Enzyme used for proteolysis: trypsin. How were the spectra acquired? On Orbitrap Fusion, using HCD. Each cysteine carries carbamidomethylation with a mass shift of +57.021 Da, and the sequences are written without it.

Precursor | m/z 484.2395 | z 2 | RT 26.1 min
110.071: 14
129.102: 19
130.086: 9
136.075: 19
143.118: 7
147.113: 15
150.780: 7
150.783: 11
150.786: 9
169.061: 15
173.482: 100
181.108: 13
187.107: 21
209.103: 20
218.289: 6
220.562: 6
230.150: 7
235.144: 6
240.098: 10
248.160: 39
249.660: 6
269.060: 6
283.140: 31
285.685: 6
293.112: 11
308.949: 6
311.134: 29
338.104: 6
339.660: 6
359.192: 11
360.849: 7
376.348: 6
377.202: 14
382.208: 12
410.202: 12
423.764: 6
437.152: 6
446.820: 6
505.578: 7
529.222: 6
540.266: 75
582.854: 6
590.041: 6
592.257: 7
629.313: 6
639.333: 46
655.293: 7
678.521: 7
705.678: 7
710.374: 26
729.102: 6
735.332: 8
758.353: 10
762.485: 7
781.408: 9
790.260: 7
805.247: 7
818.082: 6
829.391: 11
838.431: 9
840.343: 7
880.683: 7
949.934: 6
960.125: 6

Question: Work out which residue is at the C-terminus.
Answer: K = lysine.

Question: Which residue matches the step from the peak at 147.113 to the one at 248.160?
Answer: A residue mass of 101.048, that of threonine (T), matches the observed gap of 101.047.

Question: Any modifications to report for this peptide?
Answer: Nope.

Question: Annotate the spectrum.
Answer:
- y1, 147.113
- y2, 248.160
- y3, 377.202
- y4, 540.266
- y5, 639.333
- y6, 710.374
- y7, 781.408
- y8, 838.431
- y1-H2O, 129.102
- y1-NH3, 130.086
- y2-H2O, 230.150
- y3-H2O, 359.192
- b2-H2O, 169.061
- b3-H2O, 240.098
- b4-H2O, 311.134
- b5-H2O, 410.202
- internal YE, 293.112
- Y immonium, 136.075

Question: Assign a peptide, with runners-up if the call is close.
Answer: EGAAVYETK (0.99)

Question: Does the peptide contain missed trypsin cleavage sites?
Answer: No, none.

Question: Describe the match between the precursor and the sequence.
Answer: Theoretical m/z = 484.2402, thus error = -1.4 ppm.

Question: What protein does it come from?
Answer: Radial spoke head protein 9 homolog (RSP9, Q27YU5), residues 73 to 81.